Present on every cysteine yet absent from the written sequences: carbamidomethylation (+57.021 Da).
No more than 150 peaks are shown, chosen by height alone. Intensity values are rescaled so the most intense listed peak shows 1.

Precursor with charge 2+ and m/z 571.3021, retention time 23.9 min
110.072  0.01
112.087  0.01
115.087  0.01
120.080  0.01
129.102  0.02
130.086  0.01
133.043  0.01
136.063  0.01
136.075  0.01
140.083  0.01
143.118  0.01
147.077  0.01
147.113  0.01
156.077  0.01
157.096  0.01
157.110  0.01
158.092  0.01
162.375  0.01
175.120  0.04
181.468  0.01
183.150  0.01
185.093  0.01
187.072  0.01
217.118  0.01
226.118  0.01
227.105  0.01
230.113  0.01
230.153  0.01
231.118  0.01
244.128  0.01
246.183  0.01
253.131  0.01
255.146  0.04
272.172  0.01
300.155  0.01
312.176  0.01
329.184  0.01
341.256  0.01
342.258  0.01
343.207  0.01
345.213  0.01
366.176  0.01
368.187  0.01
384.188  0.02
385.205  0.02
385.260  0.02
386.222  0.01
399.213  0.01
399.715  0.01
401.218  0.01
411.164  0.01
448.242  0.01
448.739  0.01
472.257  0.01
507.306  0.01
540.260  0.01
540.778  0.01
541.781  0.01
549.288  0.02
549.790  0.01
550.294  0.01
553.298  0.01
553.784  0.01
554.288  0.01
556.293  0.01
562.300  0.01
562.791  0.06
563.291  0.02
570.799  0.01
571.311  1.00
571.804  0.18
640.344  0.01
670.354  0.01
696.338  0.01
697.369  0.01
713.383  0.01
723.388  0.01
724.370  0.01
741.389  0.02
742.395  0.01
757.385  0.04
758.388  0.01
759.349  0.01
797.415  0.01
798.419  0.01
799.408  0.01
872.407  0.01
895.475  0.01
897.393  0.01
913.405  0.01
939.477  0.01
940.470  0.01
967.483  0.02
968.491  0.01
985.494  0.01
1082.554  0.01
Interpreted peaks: 112.087 = imm(R-NH3); 157.110 = y1-H2O; 158.092 = y1-NH3; 175.120 = y1; 368.187 = b3-NH3; 384.188 = y3-NH3; 401.218 = y3; 472.257 = b4; 562.300 = p-H2O(2+); 562.791 = p-NH3(2+); 563.291 = p-NH3(2+) isotope; 640.344 = b6; 670.354 = y6; 723.388 = b7-H2O; 724.370 = b7-NH3; 741.389 = b7; 742.395 = b7 isotope; 757.385 = y7; 758.388 = y7 isotope; 872.407 = y8; 967.483 = b9; 968.491 = b9 isotope; 985.494 = y9
Leading candidate: RLDSPATPER - very high, 99%
Error: +0.8 ppm
Explained intensity: 16%
Cleavages seen: 7 of 9
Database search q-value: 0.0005
From protein: Xanthine dehydrogenase/oxidase (xdh, E7F022)
Protein positions: 1314-1323
Organism: Danio rerio
Observed mass: 1140.590 Da
Cleavage: one end was not made by the enzyme
Residues whose order the peaks leave open: P5-A6, P8-E9

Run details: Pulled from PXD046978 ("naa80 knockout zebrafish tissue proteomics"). Organism(s): Danio rerio. The protein sample was treated with trypsin for digestion. Instrument = Orbitrap Exploris 480; fragmentation = HCD.